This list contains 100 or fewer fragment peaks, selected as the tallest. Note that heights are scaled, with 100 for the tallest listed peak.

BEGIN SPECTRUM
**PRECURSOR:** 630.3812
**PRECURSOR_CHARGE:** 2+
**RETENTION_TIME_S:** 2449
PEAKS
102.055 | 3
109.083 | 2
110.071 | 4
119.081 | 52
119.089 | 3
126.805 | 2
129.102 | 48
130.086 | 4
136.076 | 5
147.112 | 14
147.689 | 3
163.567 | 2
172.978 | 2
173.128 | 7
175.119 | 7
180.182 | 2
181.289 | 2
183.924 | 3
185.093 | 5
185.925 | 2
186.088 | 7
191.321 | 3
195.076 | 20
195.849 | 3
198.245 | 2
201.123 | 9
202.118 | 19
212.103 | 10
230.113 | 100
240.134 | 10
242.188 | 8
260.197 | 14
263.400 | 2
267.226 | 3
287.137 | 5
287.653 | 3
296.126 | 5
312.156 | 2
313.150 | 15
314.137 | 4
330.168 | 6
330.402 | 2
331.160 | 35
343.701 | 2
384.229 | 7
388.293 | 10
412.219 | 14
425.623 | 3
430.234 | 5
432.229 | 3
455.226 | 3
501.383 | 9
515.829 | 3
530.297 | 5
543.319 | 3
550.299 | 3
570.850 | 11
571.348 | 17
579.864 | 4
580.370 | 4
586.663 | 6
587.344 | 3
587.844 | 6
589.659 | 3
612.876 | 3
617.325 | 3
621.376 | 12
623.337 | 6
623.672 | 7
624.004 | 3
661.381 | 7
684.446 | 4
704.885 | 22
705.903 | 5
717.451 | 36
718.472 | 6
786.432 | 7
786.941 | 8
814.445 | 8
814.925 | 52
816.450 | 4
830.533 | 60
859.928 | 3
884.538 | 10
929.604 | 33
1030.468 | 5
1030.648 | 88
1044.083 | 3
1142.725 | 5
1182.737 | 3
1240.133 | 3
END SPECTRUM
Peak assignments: imm. E = 102.055, y1-H2O = 129.102, y1-NH3 = 130.086, y1 = 147.112, int TV-CO = 173.128, int TV = 201.123, a2 = 202.118, b2-H2O = 212.103, b2 = 230.113, y2-H2O = 242.188, y2 = 260.197, int LSE-H2O = 312.156, b3-H2O = 313.150, b3-NH3 = 314.137, int LSE = 330.168, b3 = 331.160, y3 = 388.293, b4-H2O = 412.219, b4 = 430.234, y4 = 501.383, y9++ = 515.829, b5 = 543.319, y10-H2O++ = 570.850, y10-NH3++ = 571.348, y10++ = 579.864, y10++ M+1 = 580.370, parent-H2O++ = 621.376, y6 = 717.451, y7 = 830.533, y8 = 929.604, y9 = 1030.648
Potential peptides:
1. TQTVLSELKLK (confidence 99%)
Modified residues: none
Calculated monoisotopic mass: 1258.7497 Da
Precursor error: -1.4 ppm
Matched intensity: 61%
From protein: Sarcolemmal membrane-associated protein (SLMAP, Q14BN4)
Organism: Homo sapiens
Precursor neutral mass: 1258.748 Da
Residues whose order the peaks leave open: S6-E7

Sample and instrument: Biological source: Homo sapiens. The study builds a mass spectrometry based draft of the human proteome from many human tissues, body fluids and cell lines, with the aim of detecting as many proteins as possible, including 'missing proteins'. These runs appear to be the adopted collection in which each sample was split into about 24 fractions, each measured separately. Proteins were proteolysed with trypsin. The fragmentation method was HCD.